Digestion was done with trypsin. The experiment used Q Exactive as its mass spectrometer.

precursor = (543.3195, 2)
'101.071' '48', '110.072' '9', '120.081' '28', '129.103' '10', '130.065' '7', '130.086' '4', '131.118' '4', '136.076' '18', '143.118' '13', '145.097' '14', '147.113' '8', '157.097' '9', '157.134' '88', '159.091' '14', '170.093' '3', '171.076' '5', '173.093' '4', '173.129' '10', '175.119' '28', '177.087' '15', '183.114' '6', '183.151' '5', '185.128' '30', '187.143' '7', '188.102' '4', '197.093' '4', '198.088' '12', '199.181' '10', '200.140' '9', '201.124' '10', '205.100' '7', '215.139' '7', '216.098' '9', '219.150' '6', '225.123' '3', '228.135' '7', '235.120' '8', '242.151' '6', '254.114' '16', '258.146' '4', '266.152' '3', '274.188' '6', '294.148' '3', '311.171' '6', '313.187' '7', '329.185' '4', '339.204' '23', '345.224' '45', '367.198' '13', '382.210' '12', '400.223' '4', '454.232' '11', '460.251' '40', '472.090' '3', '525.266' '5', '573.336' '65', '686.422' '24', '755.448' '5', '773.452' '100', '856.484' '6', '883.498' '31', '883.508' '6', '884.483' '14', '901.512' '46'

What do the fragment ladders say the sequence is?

The precursor appears at m/z 543.3195 with charge 2+; its neutral mass is 1084.624 Da.

y ions: C-terminus first, starting mass water plus a proton (19.018):
y1 175.119: +156.101 = R
y2 274.188: +99.069 = V
y3 345.224: +71.036 = A
y4 460.251: +115.027 = D
y5 573.336: +113.085 = L/I
y6 686.422: +113.086 = L/I
y7 773.452: +87.030 = S
y8 901.512: +128.060 = Q
From: last y ion; to: whole peptide (MH+); difference: 184.12 = maybe A + L/I; order not shown

From the N-terminus, the b series, with one proton (1.007) as its origin:
b2 185.128: +184.121 = maybe A + L/I; order not shown
b3 313.187: +128.059 = Q
b4 400.223: +87.036 = S

Together the steps give [184.121 Da]QSLLDAVR, with each open stretch written as its mass. I and L are not distinguished.

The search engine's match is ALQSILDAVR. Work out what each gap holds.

AL weighs 184.121, for the gap of 184.121.
Calculated mass 1084.624 Da; observed 1084.624 Da.

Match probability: 99%
Assignments:
175.12 y1
274.19 y2
345.22 y3
460.25 y4
573.34 y5
686.42 y6
773.45 y7
901.51 y8
185.13 b2
313.19 b3
400.22 b4
755.45 y7-H2O
883.50 y8-H2O
884.48 y8-NH3
382.21 b4-H2O
157.13 a2
173.13 internal SI-CO
183.11 internal SI-H2O
188.10 internal QS-CO
198.09 internal QS-H2O
201.12 internal SI
216.10 internal QS
242.15 internal LQ
311.17 internal LQS-H2O
329.19 internal LQS
101.07 Imm-Q